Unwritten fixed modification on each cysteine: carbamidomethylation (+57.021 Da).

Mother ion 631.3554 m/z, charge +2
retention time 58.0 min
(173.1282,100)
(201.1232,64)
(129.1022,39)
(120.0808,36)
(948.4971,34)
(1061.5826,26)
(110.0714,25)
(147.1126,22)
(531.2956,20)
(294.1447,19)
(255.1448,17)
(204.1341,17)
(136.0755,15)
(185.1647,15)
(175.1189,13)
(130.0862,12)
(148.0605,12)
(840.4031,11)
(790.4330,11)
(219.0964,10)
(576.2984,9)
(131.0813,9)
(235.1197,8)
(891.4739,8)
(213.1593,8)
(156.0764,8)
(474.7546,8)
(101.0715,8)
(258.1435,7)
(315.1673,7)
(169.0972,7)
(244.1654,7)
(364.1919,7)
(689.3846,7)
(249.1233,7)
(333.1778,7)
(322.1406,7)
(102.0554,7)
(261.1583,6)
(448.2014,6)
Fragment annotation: a2 = 173.1282; b2 = 201.1232; y1-H2O = 129.1022; y9 = 948.4971; y10 = 1061.5826; y1 = 147.1126; y10²⁺ = 531.2956; y2 = 204.1341; y1-NH3 = 130.0862; y7 = 790.4330; y5 = 576.2984; y8 = 891.4739; y9²⁺ = 474.7546; y3-H2O = 315.1673; y6 = 689.3846; y3 = 333.1778; E immonium = 102.0554; y4 = 448.2014
Proposed sequence: SILGTTLKDEGK - 99%
Elemental formula: C54H96N14O20
Error: +2.9 ppm
Intensity explained: 61%
Bond coverage: 10 of 11
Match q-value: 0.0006
From protein: WD repeat-containing protein 1 (WDR1, O75083)
Protein positions: 473-484
Protein's organism: Homo sapiens
Measured neutral mass: 1260.696 Da

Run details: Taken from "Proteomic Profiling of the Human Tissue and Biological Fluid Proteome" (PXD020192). The biological source of the sample is Homo sapiens. Proteolytic enzyme: trypsin. Instrument: Q Exactive HF, HCD.